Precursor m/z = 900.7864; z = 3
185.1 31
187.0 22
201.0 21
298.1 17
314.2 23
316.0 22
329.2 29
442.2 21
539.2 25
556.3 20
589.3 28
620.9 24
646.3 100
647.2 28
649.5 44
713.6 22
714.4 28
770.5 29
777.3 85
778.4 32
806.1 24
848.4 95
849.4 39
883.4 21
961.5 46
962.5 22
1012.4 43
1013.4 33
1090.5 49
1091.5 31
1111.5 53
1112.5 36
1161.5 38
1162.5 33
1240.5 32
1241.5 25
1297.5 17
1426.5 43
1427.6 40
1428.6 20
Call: APGTVLSQEEVEGELAELAMGFLGSR(+10)
Chance of being right: 95%
Alternative assignments: PAGTVLSQEEVEGELAELAMGFLGSR(+10) (5%)
Mods: a heavy SILAC label on R26; Molecular formula: C110[13C]6H188N26[15N]4O41S; Calculated mass: 2699.3352 Da; Error: +0.8 ppm; Share of listed intensity explained: 87%; From protein: Protein phosphatase 1F (PPM1F, P49593); Location: 44-69; Precursor neutral mass: 2699.337 Da
Ions assigned (best match):
y1	185.1
y3	329.2
y4	442.2
b6	539.2
b11++	556.3
y5	589.3
b12++	620.9
y6	646.3
y6 isotope	647.2
b13++	649.5
b14++	713.6
b15++	770.5
y7	777.3
y7 isotope	778.4
b16++	806.1
y8	848.4
y8 isotope	849.4
b9	883.4
y9	961.5
b10	1012.4
b10 isotope	1013.4
y10	1090.5
y10 isotope	1091.5
b11	1111.5
b11 isotope	1112.5
y11	1161.5
y11 isotope	1162.5
b12	1240.5
b12 isotope	1241.5
b13	1297.5
b14	1426.5
b14 isotope	1427.6

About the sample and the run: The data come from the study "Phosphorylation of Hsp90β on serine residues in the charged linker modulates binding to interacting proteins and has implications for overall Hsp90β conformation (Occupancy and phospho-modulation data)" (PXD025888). The sample was taken from Homo sapiens. Recorded on Orbitrap Fusion. Fragment masses are of low resolution, good to about 0.5 m/z.